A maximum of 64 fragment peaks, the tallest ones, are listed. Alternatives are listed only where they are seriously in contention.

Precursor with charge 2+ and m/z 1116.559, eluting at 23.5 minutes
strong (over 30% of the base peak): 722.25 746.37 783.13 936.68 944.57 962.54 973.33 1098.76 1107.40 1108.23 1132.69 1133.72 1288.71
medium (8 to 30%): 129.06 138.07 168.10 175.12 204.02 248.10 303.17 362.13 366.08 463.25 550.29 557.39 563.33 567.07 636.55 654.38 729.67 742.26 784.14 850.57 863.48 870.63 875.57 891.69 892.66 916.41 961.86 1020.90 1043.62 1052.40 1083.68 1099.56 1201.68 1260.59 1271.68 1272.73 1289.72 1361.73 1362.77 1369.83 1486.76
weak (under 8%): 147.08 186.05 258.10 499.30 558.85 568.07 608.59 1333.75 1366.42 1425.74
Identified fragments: 248.10 is y2 +TK; 362.13 is y3 +N; 463.25 is y4 +T; 550.29 is y5 +S; 746.37 is y7 +PV; 944.57 is y9 +PT; 1272.73 is y12 +SQI; 1369.83 is y13 +P; 936.68 is y18^2; 175.12 is b2 +SS; 863.48 is b9; 1288.71 is b13; 1486.76 is b15 +PT; 1043.62 is b21^2; 129.06 is y1-H2O; 1271.68 is b13-NH3; 1107.40 is p-H2O^2; 1289.72 is b13+i
Leading candidate: SSADSTSARPSQIPTPVSTNTK 99%
Mods: none
Calculated mass: 2231.1030 Da
Bond coverage: 11 of 21
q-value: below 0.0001
Source protein: Adenomatous polyposis coli protein (Apc, Q61315)
Protein's organism: Mus musculus
Neutral mass: 2231.103 Da
Order taken from the database: A3-D4, S5-R9, S11-I13, P14-T15, P16-V17

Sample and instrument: The specimen is from Mus musculus. The proteins were cleaved with trypsin. Instrument and fragmentation method: Orbitrap Fusion, HCD. MS2 resolution: low (0.5 m/z tolerance).